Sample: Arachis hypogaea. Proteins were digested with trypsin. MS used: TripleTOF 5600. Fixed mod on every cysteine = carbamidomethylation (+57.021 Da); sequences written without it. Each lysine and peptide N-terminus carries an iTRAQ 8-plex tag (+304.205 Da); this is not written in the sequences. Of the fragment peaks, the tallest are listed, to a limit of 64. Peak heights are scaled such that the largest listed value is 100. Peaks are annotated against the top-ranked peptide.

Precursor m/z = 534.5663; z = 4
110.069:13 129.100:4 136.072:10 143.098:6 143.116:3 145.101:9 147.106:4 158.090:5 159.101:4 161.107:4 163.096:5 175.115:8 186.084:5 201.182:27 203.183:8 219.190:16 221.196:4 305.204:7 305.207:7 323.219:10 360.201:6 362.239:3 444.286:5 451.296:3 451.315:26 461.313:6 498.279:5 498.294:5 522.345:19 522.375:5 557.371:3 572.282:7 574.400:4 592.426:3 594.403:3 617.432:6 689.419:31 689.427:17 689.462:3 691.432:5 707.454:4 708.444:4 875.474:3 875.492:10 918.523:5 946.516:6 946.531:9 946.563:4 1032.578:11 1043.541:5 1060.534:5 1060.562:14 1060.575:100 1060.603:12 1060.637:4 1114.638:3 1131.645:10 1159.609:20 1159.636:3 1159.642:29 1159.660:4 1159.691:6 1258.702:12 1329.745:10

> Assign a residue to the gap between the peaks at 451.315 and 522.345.
The interval measures 71.030 and matches alanine (A), residue mass 71.037.

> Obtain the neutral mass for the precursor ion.
It is 2134.236 Da, since (m/z − 1.00728) × 4 gives that value.

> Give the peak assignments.
451.315: y1+
461.313: b1+
522.345: y2+
557.371: b2-NH3+
574.400: b2+
689.427: b3+
875.492: b5+
946.531: b6+
1032.578: a7+
1043.541: b7-NH3+
1060.575: b7+
1131.645: a8+
1159.636: b8+
1258.702: b9+
1329.745: b10+

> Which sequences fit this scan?
RIN(+0.98)GEANVVAVNAAK
Certainty: very high, 98%

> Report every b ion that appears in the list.
b1, b2, b3, b5, b6, b7, b8, b9 and b10.

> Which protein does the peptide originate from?
NAD-dependent epimerase/dehydratase domain-containing protein (Ahy_Scaffold1g107400, A0A444WVP5), residues 144 to 158.

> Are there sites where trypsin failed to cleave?
n = 1; after R1.

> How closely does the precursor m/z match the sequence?
Expected m/z 534.5653; deviation +1.9 ppm.